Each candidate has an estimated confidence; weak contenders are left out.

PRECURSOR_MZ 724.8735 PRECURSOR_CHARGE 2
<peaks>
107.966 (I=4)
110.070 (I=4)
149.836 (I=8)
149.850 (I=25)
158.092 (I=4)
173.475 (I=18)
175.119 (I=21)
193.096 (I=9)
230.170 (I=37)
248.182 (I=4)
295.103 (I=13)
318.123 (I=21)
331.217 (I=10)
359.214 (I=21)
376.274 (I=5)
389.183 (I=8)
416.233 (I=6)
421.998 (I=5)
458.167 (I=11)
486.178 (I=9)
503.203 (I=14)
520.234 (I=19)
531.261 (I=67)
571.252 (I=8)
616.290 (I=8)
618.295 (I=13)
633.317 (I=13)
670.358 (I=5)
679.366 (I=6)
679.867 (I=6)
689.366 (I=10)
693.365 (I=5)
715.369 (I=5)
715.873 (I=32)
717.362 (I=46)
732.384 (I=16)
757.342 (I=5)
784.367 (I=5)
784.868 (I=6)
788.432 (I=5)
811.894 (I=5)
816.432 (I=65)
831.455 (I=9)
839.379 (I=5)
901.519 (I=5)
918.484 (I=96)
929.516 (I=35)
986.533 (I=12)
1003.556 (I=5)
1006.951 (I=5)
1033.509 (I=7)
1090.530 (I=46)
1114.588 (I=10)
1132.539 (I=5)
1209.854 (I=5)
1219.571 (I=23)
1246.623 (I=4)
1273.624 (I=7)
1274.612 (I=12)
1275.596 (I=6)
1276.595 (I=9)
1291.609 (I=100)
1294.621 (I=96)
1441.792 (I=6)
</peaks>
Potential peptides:
- [+229.1629]-EGDSVVIGQC[+57.0215]R (almost certain, 99%)
Precursor error: +2.2 ppm; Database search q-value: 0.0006; Protein: Small ribosomal subunit protein uS17 N-terminal domain-containing protein (CHLRE_12g514500v5, A8JHC3)
What each peak is: 158.092 -> y1-17 | 175.119 -> y1 | 230.170 -> cleaved tag | 318.123 -> y2-17 | 331.217 -> a1 | 359.214 -> b1 | 416.233 -> b2 | 503.203 -> y4-17 | 520.234 -> y4 | 531.261 -> b3 | 616.290 -> y5-17 | 618.295 -> b4 | 633.317 -> y5 | 689.366 -> a5 | 715.873 -> prec-18^2+ | 717.362 -> b5 | 732.384 -> y6 | 788.432 -> a6 | 816.432 -> b6 | 831.455 -> y7 | 901.519 -> a7 | 918.484 -> y8 | 929.516 -> b7 | 986.533 -> b8 | 1033.509 -> y9 | 1090.530 -> y10 | 1114.588 -> b9 | 1274.612 -> b10

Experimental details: Sample source (organism): Chlamydomonas reinhardtii. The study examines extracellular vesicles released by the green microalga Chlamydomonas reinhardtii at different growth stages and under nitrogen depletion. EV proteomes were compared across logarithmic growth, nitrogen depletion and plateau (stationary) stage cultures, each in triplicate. Conditions of this sample: material: extracellular vesicles from culture medium. Cleaved with trypsin. Fragmentation by HCD; spectra measured on Orbitrap Fusion.